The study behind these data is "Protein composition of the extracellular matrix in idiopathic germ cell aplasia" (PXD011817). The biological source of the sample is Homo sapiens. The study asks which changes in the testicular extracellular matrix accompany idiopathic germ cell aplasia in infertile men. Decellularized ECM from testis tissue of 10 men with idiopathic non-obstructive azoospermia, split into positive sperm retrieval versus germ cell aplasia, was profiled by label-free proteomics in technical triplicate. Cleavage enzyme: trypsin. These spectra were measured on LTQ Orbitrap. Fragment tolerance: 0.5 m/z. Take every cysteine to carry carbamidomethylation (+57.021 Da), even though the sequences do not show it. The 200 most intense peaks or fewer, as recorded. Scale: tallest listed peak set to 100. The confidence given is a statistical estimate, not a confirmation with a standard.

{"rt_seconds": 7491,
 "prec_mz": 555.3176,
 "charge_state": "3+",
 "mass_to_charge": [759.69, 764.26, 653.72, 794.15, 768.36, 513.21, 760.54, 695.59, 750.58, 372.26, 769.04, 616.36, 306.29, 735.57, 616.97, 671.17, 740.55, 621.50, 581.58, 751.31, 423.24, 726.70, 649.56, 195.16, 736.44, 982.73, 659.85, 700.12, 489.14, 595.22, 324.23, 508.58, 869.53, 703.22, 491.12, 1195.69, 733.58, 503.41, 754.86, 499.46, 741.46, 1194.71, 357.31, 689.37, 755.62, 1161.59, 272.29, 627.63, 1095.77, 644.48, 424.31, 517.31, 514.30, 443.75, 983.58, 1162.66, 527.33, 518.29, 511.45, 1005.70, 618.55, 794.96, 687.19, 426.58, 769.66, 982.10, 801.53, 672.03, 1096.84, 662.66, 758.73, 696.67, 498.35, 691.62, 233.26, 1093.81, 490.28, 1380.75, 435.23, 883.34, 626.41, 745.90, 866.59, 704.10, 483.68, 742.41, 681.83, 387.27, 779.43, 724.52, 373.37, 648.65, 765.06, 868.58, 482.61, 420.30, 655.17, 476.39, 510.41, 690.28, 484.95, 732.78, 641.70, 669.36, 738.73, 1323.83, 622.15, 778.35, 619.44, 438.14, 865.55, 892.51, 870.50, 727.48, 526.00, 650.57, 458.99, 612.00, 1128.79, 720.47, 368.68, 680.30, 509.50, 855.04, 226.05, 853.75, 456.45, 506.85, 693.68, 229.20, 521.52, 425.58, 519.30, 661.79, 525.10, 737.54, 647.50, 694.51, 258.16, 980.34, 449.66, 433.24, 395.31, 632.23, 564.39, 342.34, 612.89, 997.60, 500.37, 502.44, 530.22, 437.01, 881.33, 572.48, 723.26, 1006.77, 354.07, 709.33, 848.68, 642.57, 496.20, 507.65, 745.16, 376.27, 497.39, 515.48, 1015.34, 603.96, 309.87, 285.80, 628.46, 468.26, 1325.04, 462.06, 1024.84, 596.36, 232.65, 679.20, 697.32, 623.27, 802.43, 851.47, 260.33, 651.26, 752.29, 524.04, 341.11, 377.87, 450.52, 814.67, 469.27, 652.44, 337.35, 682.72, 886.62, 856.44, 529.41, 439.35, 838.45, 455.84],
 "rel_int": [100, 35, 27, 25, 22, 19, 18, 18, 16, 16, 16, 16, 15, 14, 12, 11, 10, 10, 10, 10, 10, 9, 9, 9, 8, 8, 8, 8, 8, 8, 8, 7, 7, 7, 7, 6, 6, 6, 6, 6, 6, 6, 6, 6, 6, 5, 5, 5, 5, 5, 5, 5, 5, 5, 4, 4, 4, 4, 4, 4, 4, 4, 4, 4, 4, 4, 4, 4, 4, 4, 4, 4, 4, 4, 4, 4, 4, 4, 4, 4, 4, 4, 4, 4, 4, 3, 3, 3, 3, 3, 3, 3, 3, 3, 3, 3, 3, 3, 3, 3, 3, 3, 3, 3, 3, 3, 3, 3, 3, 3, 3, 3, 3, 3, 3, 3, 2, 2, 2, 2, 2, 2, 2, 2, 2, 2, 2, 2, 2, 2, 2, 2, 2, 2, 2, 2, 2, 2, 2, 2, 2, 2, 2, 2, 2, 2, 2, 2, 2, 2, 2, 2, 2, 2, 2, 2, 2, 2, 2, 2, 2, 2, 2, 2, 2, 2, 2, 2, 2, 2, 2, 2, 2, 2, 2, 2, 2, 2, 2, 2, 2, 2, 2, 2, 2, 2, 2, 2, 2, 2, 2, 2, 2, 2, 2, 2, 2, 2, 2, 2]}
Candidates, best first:
1) HGEVILENIRPMKK: high, 99%
Modified residues: none; Error: +4.2 ppm; Intensity explained: 27%; Backbone bonds with an ion: 11 of 13; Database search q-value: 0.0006; Neutral mass: 1662.931 Da
Labelled peaks:
b2	195.16
b3-H2O	306.29
b3	324.23
b4	423.24
b10²⁺	581.58
b6	649.56
b6+i	650.57
y11²⁺	671.17
b12²⁺	695.59
y12-H2O²⁺	726.70
y12²⁺	735.57
b13-H2O²⁺	750.58
b13²⁺	759.69
y13²⁺	764.26
b8	892.51
b9	1005.70
b9+i	1006.77
y9	1128.79